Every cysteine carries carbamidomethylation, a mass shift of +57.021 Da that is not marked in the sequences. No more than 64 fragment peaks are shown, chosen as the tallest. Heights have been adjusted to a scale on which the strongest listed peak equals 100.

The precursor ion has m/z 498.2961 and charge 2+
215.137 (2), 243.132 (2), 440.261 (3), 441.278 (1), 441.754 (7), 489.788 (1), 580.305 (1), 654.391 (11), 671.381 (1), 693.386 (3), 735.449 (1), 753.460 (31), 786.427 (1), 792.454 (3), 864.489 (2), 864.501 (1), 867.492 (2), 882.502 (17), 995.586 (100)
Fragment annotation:
y4+: 440.261
y5+ +K(hib): 654.391
y6+ +V: 753.460
y7+ +E: 882.502
y7++: 441.754
b2+ +IE: 243.132
b5+ +VK(hib)H: 693.386
b6+ +V: 792.454
y7-H2O+: 864.489
a2+: 215.137
prec-NH3++: 489.788
prec+: 995.586
internal EVK(hib)H: 580.305
Match: IEVK(hib)HVGK, probability 0.90
Formula: C45H78N12O13
Precursor mass error: -3.5 ppm
Bond coverage: 6 of 7
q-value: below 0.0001
Protein's organism: Mus musculus
Observed mass: 994.578 Da

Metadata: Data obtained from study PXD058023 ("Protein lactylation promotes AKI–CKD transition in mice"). Material from Mus musculus was analysed. The sample: material: kidney. Digestion enzyme: trypsin. Acquisition was done on timsTOF Pro. Peaks come from MaxQuant's processed lists, in which most multiply charged fragments are given as 1+.